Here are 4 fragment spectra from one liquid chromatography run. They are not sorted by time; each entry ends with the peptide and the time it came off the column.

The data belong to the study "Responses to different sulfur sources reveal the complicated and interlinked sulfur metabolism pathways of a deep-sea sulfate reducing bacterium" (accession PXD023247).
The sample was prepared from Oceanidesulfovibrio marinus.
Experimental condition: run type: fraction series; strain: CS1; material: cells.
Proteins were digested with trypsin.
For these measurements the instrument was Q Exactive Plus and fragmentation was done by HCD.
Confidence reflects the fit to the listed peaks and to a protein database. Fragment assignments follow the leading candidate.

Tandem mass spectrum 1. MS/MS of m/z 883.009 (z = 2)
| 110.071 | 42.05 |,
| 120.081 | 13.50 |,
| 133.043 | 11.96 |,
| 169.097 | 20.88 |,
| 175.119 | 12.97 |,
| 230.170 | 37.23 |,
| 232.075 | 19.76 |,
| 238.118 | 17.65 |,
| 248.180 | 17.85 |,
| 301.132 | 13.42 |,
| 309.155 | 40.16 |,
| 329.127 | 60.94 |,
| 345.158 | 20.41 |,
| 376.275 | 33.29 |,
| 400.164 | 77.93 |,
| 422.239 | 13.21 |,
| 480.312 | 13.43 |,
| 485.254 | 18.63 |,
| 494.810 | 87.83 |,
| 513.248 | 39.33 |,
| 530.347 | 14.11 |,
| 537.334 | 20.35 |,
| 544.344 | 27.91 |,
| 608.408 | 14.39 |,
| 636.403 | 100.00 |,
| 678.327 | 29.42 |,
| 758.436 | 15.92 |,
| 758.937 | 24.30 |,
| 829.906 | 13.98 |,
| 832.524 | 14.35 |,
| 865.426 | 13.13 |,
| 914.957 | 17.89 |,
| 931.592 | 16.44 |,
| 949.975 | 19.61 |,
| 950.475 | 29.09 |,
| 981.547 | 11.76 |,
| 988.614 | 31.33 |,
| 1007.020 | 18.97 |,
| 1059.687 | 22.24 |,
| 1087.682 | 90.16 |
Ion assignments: immonium H = 110.071, immonium F = 120.081, immonium C(cam) = 133.043, int PA = 169.097, cleaved tag = 230.170, int AC(cam) = 232.075, int PAC(cam) = 329.127, int C(cam)AL = 345.158, int PAC(cam)A = 400.164, b2 = 480.312, b8++ = 494.810, int PAC(cam)AL = 513.248, b3 = 537.334, b9++ = 544.344, a4 = 608.408, b4 = 636.403, y6 = 678.327, b6 = 832.524, b7 = 931.592, b8 = 988.614, a9 = 1059.687, b9 = 1087.682
Interpretation: (tmt)-LHGVPVVGVPAC(cam)ALF
P(correct): 0.99
Elution time: 55.6 minutes

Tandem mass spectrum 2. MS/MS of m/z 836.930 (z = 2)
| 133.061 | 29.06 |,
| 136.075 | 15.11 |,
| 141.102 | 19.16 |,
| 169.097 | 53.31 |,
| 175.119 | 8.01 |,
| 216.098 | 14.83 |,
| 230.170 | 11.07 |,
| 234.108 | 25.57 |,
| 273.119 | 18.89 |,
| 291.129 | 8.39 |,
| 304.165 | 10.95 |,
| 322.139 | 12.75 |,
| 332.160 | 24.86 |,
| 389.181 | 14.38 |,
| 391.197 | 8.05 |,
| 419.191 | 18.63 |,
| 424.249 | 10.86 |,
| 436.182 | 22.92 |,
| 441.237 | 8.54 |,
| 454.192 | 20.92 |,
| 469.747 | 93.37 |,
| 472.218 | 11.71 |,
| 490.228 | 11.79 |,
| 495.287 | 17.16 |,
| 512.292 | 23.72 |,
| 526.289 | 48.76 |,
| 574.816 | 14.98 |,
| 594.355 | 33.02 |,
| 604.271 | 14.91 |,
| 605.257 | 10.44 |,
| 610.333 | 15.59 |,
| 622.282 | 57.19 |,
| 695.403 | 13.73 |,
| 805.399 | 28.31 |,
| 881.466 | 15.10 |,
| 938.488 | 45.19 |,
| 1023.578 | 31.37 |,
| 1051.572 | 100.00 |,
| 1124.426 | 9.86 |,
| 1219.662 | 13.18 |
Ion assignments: y1 = 133.061, immonium Y = 136.075, int PA-CO = 141.102, int PA = 169.097, y2-H2O = 216.098, cleaved tag = 230.170, y2 = 234.108, y3-H2O = 273.119, y3 = 291.129, int YGT = 322.139, int PAY = 332.160, int PAYG = 389.181, b2 = 424.249, y4-H2O = 436.182, b7++ = 441.237, y4 = 454.192, b8++ = 469.747, int PAYGT = 490.228, b3 = 495.287, b9++ = 526.289, b10++ = 574.816, b4 = 594.355, y6-H2O = 604.271, y6-NH3 = 605.257, b11++ = 610.333, y6 = 622.282, b5 = 695.403, b7 = 881.466, b8 = 938.488, a9 = 1023.578, b9 = 1051.572, b11 = 1219.662
Interpretation: (tmt)-GHAVTGEGLPAYGTN
P(correct): 0.99
Elution time: 23.3 minutes

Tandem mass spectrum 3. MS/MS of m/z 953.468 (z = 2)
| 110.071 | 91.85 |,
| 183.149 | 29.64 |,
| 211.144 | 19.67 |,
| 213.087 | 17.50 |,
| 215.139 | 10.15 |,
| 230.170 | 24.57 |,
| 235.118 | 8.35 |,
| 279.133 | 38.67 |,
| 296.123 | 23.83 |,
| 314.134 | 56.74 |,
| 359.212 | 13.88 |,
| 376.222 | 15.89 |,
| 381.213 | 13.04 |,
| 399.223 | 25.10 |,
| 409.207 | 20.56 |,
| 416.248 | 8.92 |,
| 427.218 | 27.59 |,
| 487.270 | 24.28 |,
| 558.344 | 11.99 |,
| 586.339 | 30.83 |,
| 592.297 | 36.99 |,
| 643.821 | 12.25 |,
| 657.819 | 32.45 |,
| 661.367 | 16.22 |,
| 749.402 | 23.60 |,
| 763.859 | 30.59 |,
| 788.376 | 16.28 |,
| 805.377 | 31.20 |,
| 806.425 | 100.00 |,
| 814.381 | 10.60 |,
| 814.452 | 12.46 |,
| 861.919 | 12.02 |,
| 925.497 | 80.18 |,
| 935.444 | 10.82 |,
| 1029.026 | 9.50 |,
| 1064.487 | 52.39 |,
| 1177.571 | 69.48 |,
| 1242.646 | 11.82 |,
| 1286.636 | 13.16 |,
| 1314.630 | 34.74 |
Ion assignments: immonium H = 110.071, cleaved tag = 230.170, int PDT-H2O = 296.123, int PDT = 314.134, b1 = 416.248, int PDTI = 427.218, y5 = 592.297, b8++ = 657.819, b10++ = 763.859, b4 = 788.376, b11-H2O++ = 805.377, b11++ = 814.381, b12-H2O++ = 861.919, b5 = 935.444, b6 = 1064.487, b7 = 1177.571, a8 = 1286.636, b8 = 1314.630
Interpretation: (tmt)-WNEEFELHPDTIF
P(correct): 0.99
Elution time: 54.1 minutes

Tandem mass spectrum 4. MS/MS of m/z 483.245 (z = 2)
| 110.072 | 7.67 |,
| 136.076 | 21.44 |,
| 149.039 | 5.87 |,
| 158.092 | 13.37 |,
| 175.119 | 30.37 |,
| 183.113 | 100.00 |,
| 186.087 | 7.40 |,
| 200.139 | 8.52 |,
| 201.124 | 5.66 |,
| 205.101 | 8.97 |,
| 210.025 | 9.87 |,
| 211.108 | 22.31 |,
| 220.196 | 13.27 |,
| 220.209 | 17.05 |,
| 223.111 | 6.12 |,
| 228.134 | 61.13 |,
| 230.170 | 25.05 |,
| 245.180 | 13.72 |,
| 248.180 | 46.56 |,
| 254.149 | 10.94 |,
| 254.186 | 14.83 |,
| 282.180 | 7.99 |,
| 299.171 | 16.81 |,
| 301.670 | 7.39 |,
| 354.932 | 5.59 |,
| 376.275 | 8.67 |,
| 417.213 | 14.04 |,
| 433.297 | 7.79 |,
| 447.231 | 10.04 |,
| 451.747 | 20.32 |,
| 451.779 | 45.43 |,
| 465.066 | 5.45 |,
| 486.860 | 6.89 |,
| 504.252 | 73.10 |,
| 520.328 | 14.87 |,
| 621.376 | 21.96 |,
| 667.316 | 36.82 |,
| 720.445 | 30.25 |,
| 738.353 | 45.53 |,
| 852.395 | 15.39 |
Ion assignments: immonium Y = 136.076, y1-NH3 = 158.092, y1 = 175.119, int NA = 186.087, a2 = 200.139, b2-NH3 = 211.108, b2 = 228.134, b3 = 299.171, y4 = 447.231, y5 = 504.252, y6 = 667.316, y7 = 738.353, y8 = 852.395
Interpretation: LNAYGSNAR
P(correct): 0.99
Elution time: 6.6 minutes